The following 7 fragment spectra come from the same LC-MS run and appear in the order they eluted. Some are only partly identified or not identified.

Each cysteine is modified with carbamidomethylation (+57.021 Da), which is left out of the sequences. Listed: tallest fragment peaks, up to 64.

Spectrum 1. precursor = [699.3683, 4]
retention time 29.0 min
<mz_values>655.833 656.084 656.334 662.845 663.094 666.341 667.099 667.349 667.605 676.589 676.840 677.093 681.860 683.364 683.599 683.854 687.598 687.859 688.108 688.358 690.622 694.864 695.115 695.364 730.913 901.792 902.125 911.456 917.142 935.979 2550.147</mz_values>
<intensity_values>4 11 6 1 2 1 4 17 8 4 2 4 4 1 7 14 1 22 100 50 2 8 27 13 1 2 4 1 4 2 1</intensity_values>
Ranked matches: not identified

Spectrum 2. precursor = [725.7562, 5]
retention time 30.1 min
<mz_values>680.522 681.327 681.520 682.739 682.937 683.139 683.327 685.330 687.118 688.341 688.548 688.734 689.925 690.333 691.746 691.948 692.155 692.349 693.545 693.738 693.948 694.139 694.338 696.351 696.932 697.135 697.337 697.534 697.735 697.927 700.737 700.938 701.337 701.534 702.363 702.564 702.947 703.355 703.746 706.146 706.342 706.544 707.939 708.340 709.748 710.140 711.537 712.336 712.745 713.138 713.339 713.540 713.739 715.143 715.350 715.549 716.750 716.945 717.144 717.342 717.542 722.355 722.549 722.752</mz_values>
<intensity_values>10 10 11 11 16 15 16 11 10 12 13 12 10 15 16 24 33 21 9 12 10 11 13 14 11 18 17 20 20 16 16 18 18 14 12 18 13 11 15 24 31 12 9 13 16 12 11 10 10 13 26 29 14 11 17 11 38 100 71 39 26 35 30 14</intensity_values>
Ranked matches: unknown

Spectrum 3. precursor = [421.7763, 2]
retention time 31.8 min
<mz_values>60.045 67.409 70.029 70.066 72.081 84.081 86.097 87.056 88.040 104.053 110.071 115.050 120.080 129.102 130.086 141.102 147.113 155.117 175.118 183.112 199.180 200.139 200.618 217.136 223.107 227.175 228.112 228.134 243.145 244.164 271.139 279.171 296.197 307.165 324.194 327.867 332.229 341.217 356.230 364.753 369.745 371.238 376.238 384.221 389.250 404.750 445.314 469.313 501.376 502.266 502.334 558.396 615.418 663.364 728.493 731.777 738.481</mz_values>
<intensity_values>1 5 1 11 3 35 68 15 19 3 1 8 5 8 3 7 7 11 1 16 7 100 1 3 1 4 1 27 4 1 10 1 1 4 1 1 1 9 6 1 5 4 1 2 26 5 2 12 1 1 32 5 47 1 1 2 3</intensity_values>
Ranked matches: unidentified

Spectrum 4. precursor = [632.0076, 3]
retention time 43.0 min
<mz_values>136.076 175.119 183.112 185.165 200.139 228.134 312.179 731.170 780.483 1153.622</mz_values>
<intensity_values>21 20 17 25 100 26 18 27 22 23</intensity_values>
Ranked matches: {"NLQGQTVCNVK(gg)LLHR": "probable, 90%"}
Elemental formula: C79H136N28O24S; Monoisotopic mass: 1893.0003 Da; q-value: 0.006; Residues the ladder does not order: N1-L2, Q3-V7, C8-V10, K11-L13
Ion assignments:
175.119 y1
200.139 a2
228.134 b2
312.179 y2
780.483 y5
1153.622 y8

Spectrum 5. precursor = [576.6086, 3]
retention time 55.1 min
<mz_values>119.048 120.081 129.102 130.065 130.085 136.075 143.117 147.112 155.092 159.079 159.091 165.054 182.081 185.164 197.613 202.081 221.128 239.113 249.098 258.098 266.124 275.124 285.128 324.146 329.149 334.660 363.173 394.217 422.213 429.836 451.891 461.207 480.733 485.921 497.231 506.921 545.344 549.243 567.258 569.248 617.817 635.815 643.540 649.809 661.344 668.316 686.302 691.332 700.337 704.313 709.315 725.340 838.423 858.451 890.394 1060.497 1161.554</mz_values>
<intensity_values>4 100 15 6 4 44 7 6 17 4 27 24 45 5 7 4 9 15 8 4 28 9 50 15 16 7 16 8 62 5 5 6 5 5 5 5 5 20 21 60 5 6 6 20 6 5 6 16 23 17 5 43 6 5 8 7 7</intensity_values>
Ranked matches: no confident match

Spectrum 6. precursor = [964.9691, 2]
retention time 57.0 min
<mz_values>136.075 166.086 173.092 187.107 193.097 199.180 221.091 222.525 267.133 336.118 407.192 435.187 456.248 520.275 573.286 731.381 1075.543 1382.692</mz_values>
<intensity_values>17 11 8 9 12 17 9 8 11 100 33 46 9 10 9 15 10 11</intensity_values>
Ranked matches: no confident match

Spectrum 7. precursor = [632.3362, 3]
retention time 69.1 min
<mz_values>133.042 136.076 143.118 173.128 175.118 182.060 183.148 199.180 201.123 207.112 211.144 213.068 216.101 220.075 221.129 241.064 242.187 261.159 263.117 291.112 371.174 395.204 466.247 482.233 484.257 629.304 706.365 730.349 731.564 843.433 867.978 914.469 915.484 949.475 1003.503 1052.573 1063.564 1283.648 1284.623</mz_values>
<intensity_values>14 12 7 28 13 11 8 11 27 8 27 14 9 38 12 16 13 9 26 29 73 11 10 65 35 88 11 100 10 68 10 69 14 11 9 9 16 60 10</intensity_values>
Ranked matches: no peptide assigned

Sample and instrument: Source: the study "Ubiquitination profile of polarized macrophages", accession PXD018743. The sample was prepared from Mus musculus. Urea lysis, DTT reduction, iodoacetamide alkylation, trypsin digestion, C18 desalting, K-ε-GG antibody enrichment (PTMScan); nanoLC on 30 cm C18 column, Q Exactive Plus data-dependent top 10, positive mode. Peptides were generated by digestion with trypsin. Peptide fragmentation: HCD.